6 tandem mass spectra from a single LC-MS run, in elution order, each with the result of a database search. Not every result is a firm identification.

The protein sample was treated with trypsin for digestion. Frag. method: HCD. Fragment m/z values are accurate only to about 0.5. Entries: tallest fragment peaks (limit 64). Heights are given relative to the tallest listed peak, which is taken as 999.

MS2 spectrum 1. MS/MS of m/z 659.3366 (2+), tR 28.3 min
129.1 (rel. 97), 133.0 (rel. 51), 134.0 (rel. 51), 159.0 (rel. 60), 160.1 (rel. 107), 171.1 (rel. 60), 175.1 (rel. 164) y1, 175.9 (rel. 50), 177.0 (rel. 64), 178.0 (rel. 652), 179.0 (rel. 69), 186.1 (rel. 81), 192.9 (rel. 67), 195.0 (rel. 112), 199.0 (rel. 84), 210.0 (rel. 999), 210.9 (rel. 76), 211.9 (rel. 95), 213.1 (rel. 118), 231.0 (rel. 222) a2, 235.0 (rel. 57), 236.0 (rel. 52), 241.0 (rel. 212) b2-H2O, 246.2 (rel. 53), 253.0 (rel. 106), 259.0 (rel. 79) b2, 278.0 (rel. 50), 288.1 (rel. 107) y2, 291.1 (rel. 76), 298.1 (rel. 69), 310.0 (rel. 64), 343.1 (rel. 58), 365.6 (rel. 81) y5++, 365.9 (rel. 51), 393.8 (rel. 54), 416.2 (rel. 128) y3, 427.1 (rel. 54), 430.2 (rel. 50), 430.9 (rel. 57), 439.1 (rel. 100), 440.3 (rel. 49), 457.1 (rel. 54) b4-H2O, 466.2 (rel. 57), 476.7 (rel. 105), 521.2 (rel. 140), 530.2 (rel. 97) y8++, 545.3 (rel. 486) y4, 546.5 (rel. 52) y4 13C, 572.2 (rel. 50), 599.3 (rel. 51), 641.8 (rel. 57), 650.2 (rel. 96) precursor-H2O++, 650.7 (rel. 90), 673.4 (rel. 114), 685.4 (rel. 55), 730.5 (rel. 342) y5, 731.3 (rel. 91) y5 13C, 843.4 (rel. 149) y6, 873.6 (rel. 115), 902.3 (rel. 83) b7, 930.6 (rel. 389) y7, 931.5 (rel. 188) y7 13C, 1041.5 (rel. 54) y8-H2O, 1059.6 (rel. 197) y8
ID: EEESLK(cam)EQLR, likely
Precursor neutral mass: 1316.659 Da

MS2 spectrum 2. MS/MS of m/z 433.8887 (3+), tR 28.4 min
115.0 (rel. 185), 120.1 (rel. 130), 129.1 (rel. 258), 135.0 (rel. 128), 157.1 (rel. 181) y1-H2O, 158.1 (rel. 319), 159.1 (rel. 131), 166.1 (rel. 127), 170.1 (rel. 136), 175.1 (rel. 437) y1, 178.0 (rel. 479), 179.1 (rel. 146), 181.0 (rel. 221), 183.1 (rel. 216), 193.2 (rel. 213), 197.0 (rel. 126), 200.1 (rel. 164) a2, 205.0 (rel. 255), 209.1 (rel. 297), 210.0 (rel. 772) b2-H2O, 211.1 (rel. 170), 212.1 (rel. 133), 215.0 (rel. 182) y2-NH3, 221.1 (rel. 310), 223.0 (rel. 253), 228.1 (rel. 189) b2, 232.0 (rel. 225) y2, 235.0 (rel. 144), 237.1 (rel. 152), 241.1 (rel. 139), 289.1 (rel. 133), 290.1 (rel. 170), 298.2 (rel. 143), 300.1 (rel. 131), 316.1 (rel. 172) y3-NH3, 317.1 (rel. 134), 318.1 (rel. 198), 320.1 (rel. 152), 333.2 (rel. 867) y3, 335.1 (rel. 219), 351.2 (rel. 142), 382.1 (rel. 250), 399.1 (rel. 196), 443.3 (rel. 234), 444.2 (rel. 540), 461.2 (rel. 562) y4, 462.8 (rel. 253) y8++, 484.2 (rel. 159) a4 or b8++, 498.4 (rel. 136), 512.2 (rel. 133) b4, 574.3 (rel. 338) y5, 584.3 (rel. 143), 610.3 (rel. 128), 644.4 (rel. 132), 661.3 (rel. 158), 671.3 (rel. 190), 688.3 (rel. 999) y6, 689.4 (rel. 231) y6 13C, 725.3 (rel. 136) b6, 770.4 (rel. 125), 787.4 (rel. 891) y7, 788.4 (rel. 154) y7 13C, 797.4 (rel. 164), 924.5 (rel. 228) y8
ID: LNM(ox)HVNIQTGR selected as M+1, possible; else LN(deam)M(ox)HVNIQTGR, unlikely; else LNM(ox)HVN(deam)IQTGR, unlikely
Precursor neutral mass: 1298.644 Da (M+1 peak)

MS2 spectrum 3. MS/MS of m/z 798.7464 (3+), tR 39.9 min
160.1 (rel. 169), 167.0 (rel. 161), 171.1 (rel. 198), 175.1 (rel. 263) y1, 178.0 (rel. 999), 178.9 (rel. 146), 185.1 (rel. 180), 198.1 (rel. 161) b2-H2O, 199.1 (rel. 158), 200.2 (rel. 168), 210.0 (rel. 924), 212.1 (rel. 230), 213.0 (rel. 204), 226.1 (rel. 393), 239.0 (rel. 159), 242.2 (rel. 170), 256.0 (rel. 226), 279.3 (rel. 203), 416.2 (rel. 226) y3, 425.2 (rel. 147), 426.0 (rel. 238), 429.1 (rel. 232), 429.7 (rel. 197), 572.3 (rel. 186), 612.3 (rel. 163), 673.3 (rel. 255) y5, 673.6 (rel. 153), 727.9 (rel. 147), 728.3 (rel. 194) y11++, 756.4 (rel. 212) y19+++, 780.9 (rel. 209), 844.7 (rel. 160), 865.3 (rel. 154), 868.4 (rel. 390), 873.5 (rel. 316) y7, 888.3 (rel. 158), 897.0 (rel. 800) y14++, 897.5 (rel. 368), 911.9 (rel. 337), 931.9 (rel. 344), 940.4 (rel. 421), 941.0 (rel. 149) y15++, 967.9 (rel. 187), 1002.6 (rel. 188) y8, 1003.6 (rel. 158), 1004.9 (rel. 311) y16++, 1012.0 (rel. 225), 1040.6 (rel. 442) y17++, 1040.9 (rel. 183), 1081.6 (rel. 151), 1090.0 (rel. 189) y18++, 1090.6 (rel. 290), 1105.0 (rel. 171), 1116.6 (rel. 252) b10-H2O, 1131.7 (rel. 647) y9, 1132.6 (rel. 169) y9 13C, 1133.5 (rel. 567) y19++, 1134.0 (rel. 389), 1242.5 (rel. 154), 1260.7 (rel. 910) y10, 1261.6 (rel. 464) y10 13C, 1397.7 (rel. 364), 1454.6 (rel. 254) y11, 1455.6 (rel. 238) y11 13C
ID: KSVAESPQLH(cam)EEESLKEQLR, possible; else KSVAE(cam)SPQLHEEESLKEQLR, unlikely
Localization is not certain.
Precursor neutral mass: 2393.217 Da

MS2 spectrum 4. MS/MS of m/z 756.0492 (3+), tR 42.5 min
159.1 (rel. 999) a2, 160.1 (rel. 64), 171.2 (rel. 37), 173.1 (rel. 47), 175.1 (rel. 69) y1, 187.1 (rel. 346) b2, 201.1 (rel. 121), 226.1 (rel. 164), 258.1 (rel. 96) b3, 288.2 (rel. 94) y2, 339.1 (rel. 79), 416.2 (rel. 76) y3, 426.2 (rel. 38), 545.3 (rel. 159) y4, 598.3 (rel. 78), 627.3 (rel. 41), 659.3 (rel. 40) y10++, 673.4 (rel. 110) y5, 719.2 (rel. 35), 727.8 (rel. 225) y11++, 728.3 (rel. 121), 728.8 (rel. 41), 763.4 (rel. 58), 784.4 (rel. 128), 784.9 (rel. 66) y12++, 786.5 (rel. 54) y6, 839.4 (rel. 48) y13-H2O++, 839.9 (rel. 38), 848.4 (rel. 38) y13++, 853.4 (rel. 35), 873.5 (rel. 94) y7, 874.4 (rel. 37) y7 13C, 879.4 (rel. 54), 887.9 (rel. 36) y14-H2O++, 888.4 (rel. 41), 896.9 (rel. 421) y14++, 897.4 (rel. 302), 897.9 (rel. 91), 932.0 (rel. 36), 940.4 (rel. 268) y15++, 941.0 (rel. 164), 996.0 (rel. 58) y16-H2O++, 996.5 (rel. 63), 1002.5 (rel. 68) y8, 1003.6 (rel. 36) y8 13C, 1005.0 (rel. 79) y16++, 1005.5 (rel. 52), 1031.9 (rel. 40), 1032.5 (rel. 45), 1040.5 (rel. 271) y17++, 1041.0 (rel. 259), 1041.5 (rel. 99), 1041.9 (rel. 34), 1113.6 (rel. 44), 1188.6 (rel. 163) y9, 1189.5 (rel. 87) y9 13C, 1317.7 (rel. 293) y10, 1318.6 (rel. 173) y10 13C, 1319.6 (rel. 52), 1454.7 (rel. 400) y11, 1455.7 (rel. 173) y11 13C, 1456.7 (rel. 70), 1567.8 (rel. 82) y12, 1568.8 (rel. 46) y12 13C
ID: SVAESPQLHEE(cam)ESLKEQLR, possible; else SVAESPQLHEEE(cam)SLKEQLR, unlikely; else SVAESPQLHE(cam)EESLKEQLR, unlikely
Localization is not certain.
Precursor neutral mass: 2265.126 Da

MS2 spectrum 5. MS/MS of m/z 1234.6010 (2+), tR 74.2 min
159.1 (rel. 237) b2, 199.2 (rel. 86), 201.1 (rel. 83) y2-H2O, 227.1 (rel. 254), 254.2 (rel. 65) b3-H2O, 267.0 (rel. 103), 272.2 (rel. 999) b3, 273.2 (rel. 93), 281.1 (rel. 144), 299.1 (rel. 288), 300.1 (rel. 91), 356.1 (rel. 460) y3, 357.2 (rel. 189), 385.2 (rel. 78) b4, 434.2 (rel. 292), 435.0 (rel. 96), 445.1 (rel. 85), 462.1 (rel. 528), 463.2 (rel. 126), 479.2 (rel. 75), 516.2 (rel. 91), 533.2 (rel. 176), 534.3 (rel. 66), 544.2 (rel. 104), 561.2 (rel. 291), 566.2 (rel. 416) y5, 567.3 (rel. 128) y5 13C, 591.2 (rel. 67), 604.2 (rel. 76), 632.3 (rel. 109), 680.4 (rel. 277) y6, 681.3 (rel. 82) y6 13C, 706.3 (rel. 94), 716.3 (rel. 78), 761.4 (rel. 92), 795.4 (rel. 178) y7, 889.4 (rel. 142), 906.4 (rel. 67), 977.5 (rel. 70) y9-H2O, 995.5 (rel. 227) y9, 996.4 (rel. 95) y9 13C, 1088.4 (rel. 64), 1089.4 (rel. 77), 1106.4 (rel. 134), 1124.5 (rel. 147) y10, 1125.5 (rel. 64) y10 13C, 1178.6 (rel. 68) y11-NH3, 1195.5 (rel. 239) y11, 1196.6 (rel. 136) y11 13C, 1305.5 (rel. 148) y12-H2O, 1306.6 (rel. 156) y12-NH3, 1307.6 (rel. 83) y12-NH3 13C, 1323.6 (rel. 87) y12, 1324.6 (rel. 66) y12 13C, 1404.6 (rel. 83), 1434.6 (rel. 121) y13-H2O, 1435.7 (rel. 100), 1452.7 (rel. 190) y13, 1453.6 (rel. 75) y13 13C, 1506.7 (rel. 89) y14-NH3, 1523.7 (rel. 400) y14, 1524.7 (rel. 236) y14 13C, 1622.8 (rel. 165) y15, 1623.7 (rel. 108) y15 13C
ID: TGLIPSNYVAEQAESIDNPLHEA, confident
Calculated mass: 2467.1867 Da | Error: +0.3 ppm | Share of listed intensity explained: 58% | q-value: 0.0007 | Precursor neutral mass: 2467.187 Da | Order taken from the database: T1-G2, P5-Y8, S15-I16, P19-L20, H21-A23

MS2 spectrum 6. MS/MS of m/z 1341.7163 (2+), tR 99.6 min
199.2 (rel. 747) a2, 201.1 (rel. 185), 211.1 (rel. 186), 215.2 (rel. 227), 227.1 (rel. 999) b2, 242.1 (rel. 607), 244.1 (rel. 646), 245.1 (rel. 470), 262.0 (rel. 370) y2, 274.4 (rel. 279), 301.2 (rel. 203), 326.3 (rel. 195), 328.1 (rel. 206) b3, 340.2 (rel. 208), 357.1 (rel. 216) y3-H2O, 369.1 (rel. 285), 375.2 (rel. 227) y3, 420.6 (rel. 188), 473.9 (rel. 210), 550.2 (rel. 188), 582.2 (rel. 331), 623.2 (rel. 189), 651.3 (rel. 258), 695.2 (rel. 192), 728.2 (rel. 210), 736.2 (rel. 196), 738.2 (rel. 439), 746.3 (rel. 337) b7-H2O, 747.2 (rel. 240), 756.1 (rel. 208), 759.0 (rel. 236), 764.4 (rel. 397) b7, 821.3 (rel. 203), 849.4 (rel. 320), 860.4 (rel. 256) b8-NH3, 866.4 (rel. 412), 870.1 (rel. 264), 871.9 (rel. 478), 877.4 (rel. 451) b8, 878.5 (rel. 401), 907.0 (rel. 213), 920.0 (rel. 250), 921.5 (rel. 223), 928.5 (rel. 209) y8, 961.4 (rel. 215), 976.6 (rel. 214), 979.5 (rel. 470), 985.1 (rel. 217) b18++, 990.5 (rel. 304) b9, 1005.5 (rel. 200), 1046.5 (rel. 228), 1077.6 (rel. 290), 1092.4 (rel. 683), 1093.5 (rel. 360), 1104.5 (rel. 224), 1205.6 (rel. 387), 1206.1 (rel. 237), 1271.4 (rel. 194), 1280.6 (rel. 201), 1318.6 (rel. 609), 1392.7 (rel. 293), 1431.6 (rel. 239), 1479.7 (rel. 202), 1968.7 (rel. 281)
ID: IITYSGELLLQGVHDDVDIILLQD, probable
Calculated mass: 2681.4164 Da | Error: +0.6 ppm | Share of listed intensity explained: 25% | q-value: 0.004 | Precursor neutral mass: 2681.418 Da | Order taken from the database: Y4-E7, L10-D16, V17-D18, Q23-D24